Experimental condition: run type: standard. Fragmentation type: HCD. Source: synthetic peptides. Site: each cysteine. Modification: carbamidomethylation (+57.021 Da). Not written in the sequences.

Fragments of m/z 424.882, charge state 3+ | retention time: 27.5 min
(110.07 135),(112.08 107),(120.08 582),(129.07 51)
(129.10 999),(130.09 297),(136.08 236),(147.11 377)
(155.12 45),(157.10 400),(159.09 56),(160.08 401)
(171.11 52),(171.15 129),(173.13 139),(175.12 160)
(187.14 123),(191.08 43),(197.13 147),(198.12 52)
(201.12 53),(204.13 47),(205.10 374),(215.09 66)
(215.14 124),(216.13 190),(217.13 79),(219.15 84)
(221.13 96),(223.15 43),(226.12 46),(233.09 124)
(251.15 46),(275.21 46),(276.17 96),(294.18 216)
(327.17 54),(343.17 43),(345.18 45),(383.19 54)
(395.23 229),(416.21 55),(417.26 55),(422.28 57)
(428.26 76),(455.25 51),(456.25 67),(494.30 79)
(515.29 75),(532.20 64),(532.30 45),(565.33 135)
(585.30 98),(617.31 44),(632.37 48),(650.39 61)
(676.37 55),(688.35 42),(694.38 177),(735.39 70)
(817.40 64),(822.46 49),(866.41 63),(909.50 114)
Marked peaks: immonium F (120.08), y1-H2O (129.10), y1-NH3 (130.09), y1 (147.11), a2 (205.10), b2-H2O (215.09), b2 (233.09), y2-H2O (276.17), y2 (294.18), internal-SKE-H2O (327.17), internal-SKE (345.18), y3 (395.23), y8^2 (455.25), y4 (494.30), y5 (565.33), y6-H2O (676.37), y6 (694.38), y7 (822.46), y8 (909.50)
Match: MTMSKEAVTFK [almost certain]
Chemical formula: C55H93N13O17S2; Monoisotopic mass: 1271.6254 Da; Bond coverage: 9 of 10; Stretches of unproven order: M1-T2